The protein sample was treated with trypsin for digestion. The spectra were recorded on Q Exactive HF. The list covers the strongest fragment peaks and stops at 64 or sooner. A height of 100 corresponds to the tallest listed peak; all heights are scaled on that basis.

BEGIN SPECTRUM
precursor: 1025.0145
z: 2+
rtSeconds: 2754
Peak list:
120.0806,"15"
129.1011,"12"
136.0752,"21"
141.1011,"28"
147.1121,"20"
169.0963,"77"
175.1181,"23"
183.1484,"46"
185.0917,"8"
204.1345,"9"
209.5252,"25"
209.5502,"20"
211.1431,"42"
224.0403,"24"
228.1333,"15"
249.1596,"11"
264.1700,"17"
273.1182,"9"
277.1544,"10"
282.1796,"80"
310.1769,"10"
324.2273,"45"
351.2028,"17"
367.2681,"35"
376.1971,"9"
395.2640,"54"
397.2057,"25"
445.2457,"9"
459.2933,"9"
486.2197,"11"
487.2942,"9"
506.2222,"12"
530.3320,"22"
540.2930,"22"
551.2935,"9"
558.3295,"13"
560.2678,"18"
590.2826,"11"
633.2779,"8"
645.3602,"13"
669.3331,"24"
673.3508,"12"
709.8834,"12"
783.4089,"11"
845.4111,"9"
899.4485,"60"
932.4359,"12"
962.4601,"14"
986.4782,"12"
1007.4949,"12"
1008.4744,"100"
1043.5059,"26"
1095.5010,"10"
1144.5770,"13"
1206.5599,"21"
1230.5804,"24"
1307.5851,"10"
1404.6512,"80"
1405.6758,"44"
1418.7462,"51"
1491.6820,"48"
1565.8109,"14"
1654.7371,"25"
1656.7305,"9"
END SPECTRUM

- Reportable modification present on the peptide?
  Negative.

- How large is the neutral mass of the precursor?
  Evaluating 2 × (m/z − 1.00728) gives 2048.014 Da.

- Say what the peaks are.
  y(1)-H2O 129.10
imm(Y) 136.08
a(2) 141.10
y(1) 147.11
b(2) 169.10
internal PI-CO 183.15
internal SP 185.09
internal PI 211.14
internal LY-CO 249.16
b(3)-H2O 264.17
internal LY 277.15
b(3) 282.18
y(2) 310.18
internal PIL 324.23
a(4) 367.27
b(4) 395.26
y(3) 397.21
internal PTYGS 506.22
a(5) 530.33
b(5) 558.33
y(4) 560.27
internal PELYS 590.28
b(6) 645.36
y(5) 673.35
y(7) 899.45
y(8) 986.48
y(9) 1043.51
y(10) 1206.56
y(12) 1404.65
y(13) 1491.68
y(14) 1654.74

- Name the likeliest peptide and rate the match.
  APILYSPTYGSPELYSYK, probability 99%